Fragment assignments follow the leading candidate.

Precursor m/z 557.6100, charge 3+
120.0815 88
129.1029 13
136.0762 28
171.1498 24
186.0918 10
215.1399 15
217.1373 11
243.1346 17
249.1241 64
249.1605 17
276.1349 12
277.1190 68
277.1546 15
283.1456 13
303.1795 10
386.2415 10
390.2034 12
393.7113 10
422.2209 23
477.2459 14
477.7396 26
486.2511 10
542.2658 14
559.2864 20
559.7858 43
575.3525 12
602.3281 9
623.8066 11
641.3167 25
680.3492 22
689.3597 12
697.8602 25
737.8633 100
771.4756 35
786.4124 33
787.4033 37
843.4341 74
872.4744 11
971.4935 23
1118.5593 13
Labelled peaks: 602.3281 y(5), 689.3597 y(6), 786.4124 y(7), 393.7113 y(7)²⁺, 843.4341 y(8), 422.2209 y(8)²⁺, 971.4935 y(9), 486.2511 y(9)²⁺, 1118.5593 y(10), 559.7858 y(10)²⁺, 641.3167 y(11)²⁺, 697.8602 y(12)²⁺, 277.1190 b(2), 390.2034 b(3), 477.2459 y(9)-H2O²⁺, 477.7396 y(9)-NH3²⁺, 249.1241 a(2), 215.1399 internal EL-CO, 243.1346 internal EL, 249.1605 internal LY-CO, 276.1349 internal FQ, 277.1546 internal LY, 120.0815 Imm-F, 136.0762 Imm-Y
Top candidate: FELYFQGPSSN(deam)KPR 99%
Modifications: deamidation on N11
Molecular formula: C77H111N19O23
Calculated mass: 1669.8100 Da
Bond coverage: 8 of 13
Protein: DNA replication licensing factor MCM7 (MCM7, P33993)
Stretches of unproven order: F1-E2, S10-R14

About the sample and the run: This one is from Homo sapiens. Protease used: trypsin. Fragmentation | HCD.